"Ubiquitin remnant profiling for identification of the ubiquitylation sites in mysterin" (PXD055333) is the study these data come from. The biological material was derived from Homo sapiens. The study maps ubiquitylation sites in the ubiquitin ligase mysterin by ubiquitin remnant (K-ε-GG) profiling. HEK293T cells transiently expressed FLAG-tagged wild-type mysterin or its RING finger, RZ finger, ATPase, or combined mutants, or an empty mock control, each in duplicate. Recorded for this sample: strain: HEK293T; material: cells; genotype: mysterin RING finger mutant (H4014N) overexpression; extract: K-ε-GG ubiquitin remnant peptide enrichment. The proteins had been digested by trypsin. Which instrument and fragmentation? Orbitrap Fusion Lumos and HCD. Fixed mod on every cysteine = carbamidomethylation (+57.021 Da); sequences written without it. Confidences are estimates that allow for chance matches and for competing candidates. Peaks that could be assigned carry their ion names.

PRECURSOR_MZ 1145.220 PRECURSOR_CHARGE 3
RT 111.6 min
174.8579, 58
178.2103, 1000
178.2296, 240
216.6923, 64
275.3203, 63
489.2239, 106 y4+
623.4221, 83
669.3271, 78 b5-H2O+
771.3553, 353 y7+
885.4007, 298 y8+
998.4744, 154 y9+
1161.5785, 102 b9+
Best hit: DK[+114.0429]LDTLVDFPINDLDMSEFLINPNAGPCR
P(correct): 60%
Alternatives: none
Precursor neutral mass: 3432.638 Da